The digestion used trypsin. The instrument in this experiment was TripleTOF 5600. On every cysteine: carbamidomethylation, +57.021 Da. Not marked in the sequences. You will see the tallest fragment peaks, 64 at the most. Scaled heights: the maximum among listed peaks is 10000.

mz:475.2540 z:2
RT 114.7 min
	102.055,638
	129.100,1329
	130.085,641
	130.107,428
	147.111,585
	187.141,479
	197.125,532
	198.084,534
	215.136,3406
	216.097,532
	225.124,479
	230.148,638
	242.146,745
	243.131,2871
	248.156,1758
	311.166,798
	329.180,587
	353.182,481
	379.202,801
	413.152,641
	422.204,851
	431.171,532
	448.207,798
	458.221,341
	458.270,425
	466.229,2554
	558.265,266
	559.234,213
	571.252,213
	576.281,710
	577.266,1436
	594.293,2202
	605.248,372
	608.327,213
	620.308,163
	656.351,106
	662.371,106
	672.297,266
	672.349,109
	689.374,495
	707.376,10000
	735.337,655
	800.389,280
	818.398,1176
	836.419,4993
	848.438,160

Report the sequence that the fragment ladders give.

From precursor m/z 475.2540 and charge 2+, the neutral mass comes to 948.493 Da.

y ions in order from the C-terminus, measured from water plus a proton (19.018):
y1 147.111: +128.093 = K
y2 248.156: +101.045 = T
y3 379.202: +131.046 = M
y4 466.229: +87.027 = S
y5 594.293: +128.064 = Q
y6 707.376: +113.083 = L/I
y7 836.419: +129.043 = E
From the last y ion to the whole peptide (MH+): 113.08 = L/I

This spectrum was matched to IEIQSMTK, which has a computed mass of 948.495 Da. Telling L from I takes more than these masses.

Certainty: high
Peak identities: 147.111 is y1, 248.156 is y2, 379.202 is y3, 466.229 is y4, 594.293 is y5, 707.376 is y6, 836.419 is y7, 243.131 is b2, 129.100 is y1-18, 130.085 is y1-17, 230.148 is y2-18, 576.281 is y5-18, 577.266 is y5-17, 689.374 is y6-18, 818.398 is y7-18, 225.124 is b2-18, 215.136 is a2, 198.084 is internal QS-18, 216.097 is internal QS, 329.180 is internal IQS, 458.221 is internal EIQS, 102.055 is immonium E